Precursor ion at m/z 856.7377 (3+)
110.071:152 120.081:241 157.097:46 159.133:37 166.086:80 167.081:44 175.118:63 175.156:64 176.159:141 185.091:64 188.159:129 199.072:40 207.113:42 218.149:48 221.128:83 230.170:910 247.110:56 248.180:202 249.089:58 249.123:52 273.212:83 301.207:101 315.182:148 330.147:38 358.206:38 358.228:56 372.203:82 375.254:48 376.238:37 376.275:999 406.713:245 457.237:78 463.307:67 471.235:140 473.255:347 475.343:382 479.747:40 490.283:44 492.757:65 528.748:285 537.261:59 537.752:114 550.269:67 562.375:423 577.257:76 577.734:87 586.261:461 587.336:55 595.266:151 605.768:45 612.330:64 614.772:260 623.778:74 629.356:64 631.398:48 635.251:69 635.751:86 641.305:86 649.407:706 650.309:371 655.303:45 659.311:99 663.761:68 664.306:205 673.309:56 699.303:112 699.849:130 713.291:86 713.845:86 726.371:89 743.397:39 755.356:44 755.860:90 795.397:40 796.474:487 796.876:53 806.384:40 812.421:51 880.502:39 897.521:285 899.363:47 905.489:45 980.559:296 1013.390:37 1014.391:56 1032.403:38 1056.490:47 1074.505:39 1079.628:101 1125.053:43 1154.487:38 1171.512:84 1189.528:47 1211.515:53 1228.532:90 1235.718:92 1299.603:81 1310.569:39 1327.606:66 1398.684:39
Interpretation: (tmt)-AGDRNS(ph)EDDGVVM(ox)TFSSVK(tmt)
Chance of being right: 99%
Other possibilities: none found
Modified residues: a TMT 6/10/11-plex tag on the N-terminus, phosphorylation on S6, oxidation on M13 and a TMT 6/10/11-plex tag on K19
Elemental formula: C98[13C]8H173N26[15N]2O41PS
Theoretical neutral mass: 2567.1980 Da
Precursor error: -2.6 ppm
Protein's organism: Homo sapiens
Precursor neutral mass: 2567.191 Da
Order not fixed by the main ion series: S6-D8, V12-M13
Interpreted peaks: 120.081: immonium F | 157.097: internal GV | 221.128: internal TF-CO | 230.170: intact tag | 247.110: internal VM(ox) | 249.089: internal M(ox)T | 249.123: internal TF | 273.212: a_1 | 301.207: b_1 | 315.182: b_4 2+ | 358.228: b_2 | 372.203: b_5 2+ | 376.275: y_1 | 406.713: b_6-H3PO4 2+ | 471.235: b_7-H3PO4 2+ | 473.255: b_3 | 475.343: y_2 | 528.748: b_8-H3PO4 2+ | 562.375: y_3 | 577.734: b_8 2+ | 586.261: b_9-H3PO4 2+ | 612.330: b_4-NH3 | 614.772: b_10-H3PO4 2+ | 629.356: b_4 | 631.398: y_4-H2O | 635.251: b_9 2+ | 635.751: b_9 2+ 13C | 649.407: y_4 | 663.761: b_10 2+ | 664.306: b_11-H3PO4 2+ | 713.291: b_11 2+ | 713.845: b_12-H3PO4 2+ | 726.371: b_5-NH3 | 743.397: b_5 | 796.474: y_5 | 812.421: b_6-H3PO4 | 880.502: y_6-NH3 | 897.521: y_6 | 980.559: y_7-CH4SO | 1056.490: b_8-H3PO4 | 1079.628: y_8-CH4SO | 1171.512: b_9-H3PO4 | 1228.532: b_10-H3PO4 | 1235.718: y_10-CH4SO | 1327.606: b_11-H3PO4

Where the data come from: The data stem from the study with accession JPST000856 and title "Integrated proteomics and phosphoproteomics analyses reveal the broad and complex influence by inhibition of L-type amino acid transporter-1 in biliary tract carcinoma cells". Material from Homo sapiens was analysed. Recorded for this sample: strain: KKU-100; material: biliary tract cancer cells; extract: IMAC phosphopeptide enrichment. The protein sample was treated with trypsin for digestion. Instrument | Q Exactive.